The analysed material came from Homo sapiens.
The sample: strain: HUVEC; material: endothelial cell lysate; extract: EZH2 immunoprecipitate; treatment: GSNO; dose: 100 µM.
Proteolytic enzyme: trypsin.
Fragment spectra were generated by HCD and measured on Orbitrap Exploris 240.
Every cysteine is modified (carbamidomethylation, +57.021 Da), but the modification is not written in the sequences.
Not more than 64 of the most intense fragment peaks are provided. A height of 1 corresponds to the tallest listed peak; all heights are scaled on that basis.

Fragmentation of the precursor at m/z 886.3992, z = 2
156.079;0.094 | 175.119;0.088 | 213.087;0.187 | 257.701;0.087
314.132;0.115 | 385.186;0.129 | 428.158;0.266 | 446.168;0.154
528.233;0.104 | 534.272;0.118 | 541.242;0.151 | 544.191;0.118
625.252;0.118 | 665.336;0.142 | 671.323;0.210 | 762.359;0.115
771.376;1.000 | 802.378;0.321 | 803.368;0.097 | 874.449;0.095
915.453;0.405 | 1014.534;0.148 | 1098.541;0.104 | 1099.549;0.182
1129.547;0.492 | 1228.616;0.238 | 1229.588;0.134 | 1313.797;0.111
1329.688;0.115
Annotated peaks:
  175.119 y1 +R
  534.272 y4 +MLD
  671.323 y5 +H
  802.378 y6 +M
  915.453 y7 +I
  1014.534 y8 +V
  1129.547 y9 +D
  1228.616 y10 +V
  1329.688 y11 +T
  665.336 y11²⁺
  771.376 y13²⁺ +PD
  544.191 b5
  762.359 y13-H2O²⁺
  625.252 b6-H2O
  213.087 DP internal
  314.132 PDT internal
  528.233 PDTVD internal
Best hit: DDPDTVDVIMHMLDR
ID confidence: 99%
Formula: C73H118N20O27S2
Precursor mass error: -4.4 ppm
Bond coverage: 10 of 14
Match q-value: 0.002
Organism: Homo sapiens
Observed mass: 1770.784 Da
Specificity: one end was not made by the enzyme
Residues the ladder does not order: P3-D4, M12-D14